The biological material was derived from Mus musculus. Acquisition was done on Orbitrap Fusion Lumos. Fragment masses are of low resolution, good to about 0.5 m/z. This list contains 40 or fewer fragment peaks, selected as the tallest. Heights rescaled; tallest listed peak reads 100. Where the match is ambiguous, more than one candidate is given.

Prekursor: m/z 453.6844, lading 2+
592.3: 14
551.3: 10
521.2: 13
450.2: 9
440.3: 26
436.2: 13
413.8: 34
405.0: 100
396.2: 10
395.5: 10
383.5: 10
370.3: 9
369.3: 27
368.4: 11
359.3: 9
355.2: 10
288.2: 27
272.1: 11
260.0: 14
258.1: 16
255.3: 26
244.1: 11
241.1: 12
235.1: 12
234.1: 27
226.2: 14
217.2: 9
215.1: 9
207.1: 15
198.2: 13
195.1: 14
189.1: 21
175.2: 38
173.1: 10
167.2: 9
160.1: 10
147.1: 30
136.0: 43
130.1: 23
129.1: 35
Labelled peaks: 129.1 = y1-H2O | 147.1 = y1 | 234.1 = y2 | 288.2 = b3-H3PO4 | 359.3 = b4-H3PO4 | 405.0 = precursor-H3PO4^2+ | 450.2 = y4 | 521.2 = y5 | 592.3 = y6
Suggested sequence: S[Phospho]FAATDSK [99%]
Calculated monoisotopic mass: 905.3532 Da
Error: +1.2 ppm
Share of listed intensity explained: 35%
Bonds covered: 5 of 7